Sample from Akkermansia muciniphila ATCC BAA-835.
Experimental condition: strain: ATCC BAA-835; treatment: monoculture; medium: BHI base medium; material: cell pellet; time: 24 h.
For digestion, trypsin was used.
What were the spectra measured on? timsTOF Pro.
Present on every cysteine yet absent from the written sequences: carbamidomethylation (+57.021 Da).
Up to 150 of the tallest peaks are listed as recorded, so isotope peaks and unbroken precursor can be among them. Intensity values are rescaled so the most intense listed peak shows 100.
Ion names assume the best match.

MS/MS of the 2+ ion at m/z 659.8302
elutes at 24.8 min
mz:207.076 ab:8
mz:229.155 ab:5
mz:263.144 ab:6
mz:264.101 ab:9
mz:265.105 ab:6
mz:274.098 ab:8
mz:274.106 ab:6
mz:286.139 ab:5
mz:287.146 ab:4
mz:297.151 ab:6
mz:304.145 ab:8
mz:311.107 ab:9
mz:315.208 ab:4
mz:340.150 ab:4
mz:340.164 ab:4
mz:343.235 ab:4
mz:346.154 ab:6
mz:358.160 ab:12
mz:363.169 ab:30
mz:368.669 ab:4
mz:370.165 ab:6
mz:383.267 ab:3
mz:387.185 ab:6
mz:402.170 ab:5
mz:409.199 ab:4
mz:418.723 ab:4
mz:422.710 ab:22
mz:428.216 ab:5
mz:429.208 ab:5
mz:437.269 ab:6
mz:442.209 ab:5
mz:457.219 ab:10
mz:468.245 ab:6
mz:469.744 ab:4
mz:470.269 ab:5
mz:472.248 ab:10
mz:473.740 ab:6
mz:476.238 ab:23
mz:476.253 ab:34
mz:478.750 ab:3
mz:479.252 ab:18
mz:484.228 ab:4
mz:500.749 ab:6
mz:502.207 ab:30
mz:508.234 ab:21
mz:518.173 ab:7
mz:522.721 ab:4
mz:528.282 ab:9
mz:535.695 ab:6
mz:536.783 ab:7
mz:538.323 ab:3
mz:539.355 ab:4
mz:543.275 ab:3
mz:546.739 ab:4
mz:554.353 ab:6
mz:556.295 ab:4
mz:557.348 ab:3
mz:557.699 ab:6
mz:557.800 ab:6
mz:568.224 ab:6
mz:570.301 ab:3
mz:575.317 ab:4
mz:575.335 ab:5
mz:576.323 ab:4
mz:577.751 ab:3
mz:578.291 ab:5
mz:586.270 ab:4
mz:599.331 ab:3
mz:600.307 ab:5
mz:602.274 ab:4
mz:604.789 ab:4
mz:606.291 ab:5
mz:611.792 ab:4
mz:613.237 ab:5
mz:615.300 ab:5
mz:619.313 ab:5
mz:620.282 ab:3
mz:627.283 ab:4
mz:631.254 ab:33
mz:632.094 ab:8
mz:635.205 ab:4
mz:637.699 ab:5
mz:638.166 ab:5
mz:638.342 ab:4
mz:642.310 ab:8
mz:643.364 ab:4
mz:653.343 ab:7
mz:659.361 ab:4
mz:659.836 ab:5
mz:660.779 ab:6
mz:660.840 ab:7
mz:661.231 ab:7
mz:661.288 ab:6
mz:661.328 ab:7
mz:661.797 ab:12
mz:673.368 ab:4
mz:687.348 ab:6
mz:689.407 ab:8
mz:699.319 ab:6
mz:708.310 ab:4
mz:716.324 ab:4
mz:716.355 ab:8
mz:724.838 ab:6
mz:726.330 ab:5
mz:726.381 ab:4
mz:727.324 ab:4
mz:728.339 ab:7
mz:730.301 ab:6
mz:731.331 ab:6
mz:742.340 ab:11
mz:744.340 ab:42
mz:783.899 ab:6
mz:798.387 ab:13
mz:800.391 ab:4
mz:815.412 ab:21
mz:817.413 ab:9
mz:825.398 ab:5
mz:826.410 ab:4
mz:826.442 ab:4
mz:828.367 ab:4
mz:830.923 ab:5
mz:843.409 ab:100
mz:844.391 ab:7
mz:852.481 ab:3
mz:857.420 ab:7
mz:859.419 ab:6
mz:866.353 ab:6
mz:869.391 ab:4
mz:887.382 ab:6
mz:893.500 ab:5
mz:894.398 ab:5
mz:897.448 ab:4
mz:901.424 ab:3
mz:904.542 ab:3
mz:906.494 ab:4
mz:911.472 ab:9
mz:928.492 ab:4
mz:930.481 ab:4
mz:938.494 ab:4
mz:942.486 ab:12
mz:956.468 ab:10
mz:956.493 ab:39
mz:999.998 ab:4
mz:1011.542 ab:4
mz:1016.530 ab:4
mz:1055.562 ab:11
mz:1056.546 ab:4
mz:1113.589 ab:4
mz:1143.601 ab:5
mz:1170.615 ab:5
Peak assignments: [(207.076, "y2"), (264.101, "y3"), (274.106, "b3"), (286.139, "internal GDI"), (340.150, "internal IDE-18"), (358.160, "internal IDE"), (363.169, "y4"), (387.185, "b4"), (476.253, "y5"), (502.207, "b5"), (575.317, "y6"), (631.254, "b6"), (726.330, "b7-18"), (744.340, "b7"), (815.412, "a8"), (825.398, "b8-18"), (843.409, "b8"), (928.492, "a9"), (956.493, "b9"), (1055.562, "b10")]
ID: TGDIDELVLVGGM (0.99)
Modifications: none
Chemical formula: C56H95N13O21S
Calculated monoisotopic mass: 1317.6486 Da
Intensity explained: 34%
Backbone bonds with an ion: 9 of 12
Protein: Chaperone protein DnaK (dnaK, B2UKV6)